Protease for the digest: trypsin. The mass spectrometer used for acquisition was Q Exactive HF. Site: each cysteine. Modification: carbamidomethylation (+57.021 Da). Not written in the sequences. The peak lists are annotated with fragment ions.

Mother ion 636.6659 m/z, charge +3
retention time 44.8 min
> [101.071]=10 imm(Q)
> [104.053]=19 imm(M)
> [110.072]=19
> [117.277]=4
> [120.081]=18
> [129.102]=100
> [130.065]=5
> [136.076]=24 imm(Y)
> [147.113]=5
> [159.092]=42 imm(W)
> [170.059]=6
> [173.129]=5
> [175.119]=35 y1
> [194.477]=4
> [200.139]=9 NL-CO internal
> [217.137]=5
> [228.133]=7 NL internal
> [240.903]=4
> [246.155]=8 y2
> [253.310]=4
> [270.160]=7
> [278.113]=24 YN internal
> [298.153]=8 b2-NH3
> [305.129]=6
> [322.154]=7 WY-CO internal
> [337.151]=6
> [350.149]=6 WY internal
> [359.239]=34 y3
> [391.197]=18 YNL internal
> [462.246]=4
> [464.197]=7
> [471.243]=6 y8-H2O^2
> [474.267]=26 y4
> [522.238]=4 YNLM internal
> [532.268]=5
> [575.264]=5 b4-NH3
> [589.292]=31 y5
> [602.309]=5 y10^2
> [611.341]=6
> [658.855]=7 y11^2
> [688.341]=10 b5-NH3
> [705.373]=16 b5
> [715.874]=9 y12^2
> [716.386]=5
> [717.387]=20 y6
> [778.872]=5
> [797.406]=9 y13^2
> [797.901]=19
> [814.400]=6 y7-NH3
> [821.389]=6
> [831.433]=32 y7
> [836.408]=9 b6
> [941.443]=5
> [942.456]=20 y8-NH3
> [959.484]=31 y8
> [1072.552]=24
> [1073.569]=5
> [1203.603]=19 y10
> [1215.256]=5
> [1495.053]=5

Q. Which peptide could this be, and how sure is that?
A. KWYNLMIQNKDDLAR (confidence 99%)

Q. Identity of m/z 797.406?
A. It is y13^2 at m/z 797.406: the last 13 residues (YNLMIQNKDDLAR), charge 2+.

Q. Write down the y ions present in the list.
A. y1, y2, y3, y4, y5, y6, y7, y8, y10, y11, y12 and y13.